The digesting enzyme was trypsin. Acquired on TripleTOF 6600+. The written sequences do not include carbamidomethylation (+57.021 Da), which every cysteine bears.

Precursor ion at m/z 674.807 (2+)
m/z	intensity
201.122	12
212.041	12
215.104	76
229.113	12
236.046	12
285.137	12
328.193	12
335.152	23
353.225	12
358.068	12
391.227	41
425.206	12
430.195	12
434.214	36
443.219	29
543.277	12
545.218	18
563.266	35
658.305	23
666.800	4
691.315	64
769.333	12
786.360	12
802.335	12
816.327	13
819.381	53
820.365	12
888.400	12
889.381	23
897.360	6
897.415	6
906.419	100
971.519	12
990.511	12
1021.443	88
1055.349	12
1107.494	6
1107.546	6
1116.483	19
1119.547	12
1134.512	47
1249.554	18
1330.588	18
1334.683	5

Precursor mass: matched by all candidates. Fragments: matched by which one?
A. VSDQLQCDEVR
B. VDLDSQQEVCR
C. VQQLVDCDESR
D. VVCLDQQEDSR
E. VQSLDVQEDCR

B fits best. b and y ions matched: 3 for A, 14 for B, 1 for C, 1 for D and 3 for E.

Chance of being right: 0.90
Ion assignments: y7 = 906.419 | y8 = 1021.443 | b2 = 215.104 | y5 = 691.315 | y6 = 819.381 | y9 = 1134.512 | y3 = 434.214 | y4 = 563.266 | b4 = 443.219 | y2 = 335.152 | b6 = 658.305 | y7-NH3 = 889.381 | y10 = 1249.554 | b3 = 328.193 | b4-H2O = 425.206 | b7-NH3 = 769.333 | b7 = 786.360 | y6-NH3 = 802.335 | y7-H2O = 888.400 | b8-H2O = 897.415